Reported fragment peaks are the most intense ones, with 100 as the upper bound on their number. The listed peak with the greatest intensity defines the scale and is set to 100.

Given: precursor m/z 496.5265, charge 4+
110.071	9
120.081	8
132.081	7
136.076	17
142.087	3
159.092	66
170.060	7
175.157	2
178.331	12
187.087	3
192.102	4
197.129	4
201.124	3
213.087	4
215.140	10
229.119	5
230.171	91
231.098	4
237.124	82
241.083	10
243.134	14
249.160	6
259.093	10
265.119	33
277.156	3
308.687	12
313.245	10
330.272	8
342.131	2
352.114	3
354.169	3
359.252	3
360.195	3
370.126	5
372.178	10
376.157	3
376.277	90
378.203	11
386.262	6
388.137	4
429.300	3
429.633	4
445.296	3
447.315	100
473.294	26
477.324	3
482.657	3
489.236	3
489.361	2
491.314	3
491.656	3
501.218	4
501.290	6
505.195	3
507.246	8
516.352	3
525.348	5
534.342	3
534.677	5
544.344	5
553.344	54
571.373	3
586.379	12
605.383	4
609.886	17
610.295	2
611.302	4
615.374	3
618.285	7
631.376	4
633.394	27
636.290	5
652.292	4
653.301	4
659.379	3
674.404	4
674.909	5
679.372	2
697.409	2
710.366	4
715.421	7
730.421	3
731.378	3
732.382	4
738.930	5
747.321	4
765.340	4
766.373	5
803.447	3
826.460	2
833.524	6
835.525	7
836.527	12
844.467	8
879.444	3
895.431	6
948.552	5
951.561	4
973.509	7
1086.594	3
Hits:
1. TYLEEELDK(+229.16)WAK(+229.16): very strong
Chemical formula: C86[13C]8H145N17[15N]2O27 | Share of listed intensity explained: 75% | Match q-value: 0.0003 | Source protein: Kynureninase (KYNU, Q16719) | Residues: 85-96 | Organism: Homo sapiens | Precursor neutral mass: 1982.077 Da | Stretches of unproven order: T1-Y2, D8-K9
Fragment matches: immonium Y = 136.076, immonium W = 159.092, internal-LD-CO = 201.124, internal-LE-CO = 215.140, internal-LD = 229.119, whole tag = 230.171, internal-EE-CO = 231.098, a2 = 237.124, internal-EE-H2O = 241.083, internal-LE = 243.134, internal-YL-CO = 249.160, internal-EE = 259.093, b2 = 265.119, internal-YL = 277.156, y3-NH3++ = 308.687, internal-LEE-H2O = 354.169, y1-NH3 = 359.252, b3-H2O = 360.195, internal-EEE-H2O = 370.126, internal-LEE = 372.178, y1 = 376.277, b3 = 378.203, internal-EEE = 388.137, internal-DK(+229.16)-CO = 445.296, y2 = 447.315, internal-DK(+229.16) = 473.294, b4-H2O = 489.236, internal-LEEE = 501.218, b4 = 507.246, y5-H2O++ = 544.344, y5++ = 553.344, internal-LDK(+229.16) = 586.379, y6++ = 609.886, b5-H2O = 618.285, y3 = 633.394, b5 = 636.290, y7++ = 674.404, y7++ iso1 = 674.909, internal-ELDK(+229.16) = 715.421, y8-NH3++ = 730.421, y8++ = 738.930, b6-H2O = 747.321, y9++ = 803.447

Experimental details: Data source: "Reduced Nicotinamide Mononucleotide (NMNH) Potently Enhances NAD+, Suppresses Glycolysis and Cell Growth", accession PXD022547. Origin (species): Homo sapiens. Experimental condition: material: cultured cells. The sample was digested using trypsin. Acquisition: HCD on Orbitrap Fusion Lumos.